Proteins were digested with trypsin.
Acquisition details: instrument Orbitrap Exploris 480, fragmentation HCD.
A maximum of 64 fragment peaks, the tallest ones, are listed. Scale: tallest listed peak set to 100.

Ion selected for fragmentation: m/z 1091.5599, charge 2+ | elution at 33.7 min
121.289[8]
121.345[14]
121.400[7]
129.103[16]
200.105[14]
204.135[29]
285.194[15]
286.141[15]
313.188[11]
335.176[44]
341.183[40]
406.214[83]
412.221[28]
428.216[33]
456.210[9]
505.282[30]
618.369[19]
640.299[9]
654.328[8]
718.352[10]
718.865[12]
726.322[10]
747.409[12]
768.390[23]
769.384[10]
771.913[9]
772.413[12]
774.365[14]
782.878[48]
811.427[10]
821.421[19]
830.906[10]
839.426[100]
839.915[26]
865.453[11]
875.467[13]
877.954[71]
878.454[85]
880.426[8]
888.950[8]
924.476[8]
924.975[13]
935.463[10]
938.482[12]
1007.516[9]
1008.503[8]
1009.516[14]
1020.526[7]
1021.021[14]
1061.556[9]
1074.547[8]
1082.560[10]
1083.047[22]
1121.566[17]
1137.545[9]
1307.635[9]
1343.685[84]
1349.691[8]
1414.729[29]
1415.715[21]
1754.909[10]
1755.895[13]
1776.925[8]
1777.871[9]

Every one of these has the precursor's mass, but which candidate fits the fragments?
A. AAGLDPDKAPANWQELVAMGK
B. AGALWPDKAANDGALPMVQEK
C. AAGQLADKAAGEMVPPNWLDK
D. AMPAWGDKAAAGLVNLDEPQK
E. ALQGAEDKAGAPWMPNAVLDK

A. Counting the matched b and y ions gives 30 for A, 5 for B, 3 for C, 0 for D and 2 for E.

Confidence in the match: 0.99
Interpreted peaks:
| m/z | ion |
|---|---|
| 839.426 | b9 |
| 878.454 | y16^2 13C |
| 1343.685 | y12 |
| 406.214 | y4 |
| 877.954 | y16^2 |
| 782.878 | b15^2 |
| 335.176 | y3 |
| 341.183 | internal PDK |
| 428.216 | b5 |
| 505.282 | y5 |
| 1414.729 | y13 |
| 204.135 | y2 |
| 412.221 | internal PDKA |
| 768.390 | b8 |
| 1083.047 | p-NH3^2 |
| 821.421 | b9-H2O |
| 618.369 | y6 |
| 1121.566 | b12 |
| 129.103 | y1-H2O |
| 285.194 | a4 |
| 286.141 | internal GLD |
| 774.365 | b15-NH3^2 |
| 1021.021 | y19^2 13C |
| 1009.516 | b20-H2O^2 |
| 200.105 | b3 |
| 924.975 | b18^2 13C |
| 875.467 | y8 |
| 747.409 | y7 |
| 772.413 | y14^2 13C |
| 313.188 | b4 |
| 830.906 | b16-NH3^2 |
| 718.352 | b14^2 |
| 1754.909 | y16 |
| 1082.560 | p-H2O^2 |
| 726.322 | internal PANWQE |
| 935.463 | y17^2 |
| 1061.556 | y9 |
| 1307.635 | b13 |
| 456.210 | internal DPDK |
| 771.913 | y14^2 |
| 640.299 | b7 |
| 1007.516 | b11 |
| 880.426 | b17-NH3^2 |
| 888.950 | b17^2 |
| 654.328 | b13^2 |
| 924.476 | b18^2 |
| 1776.925 | b17 |
| 1020.526 | y19^2 |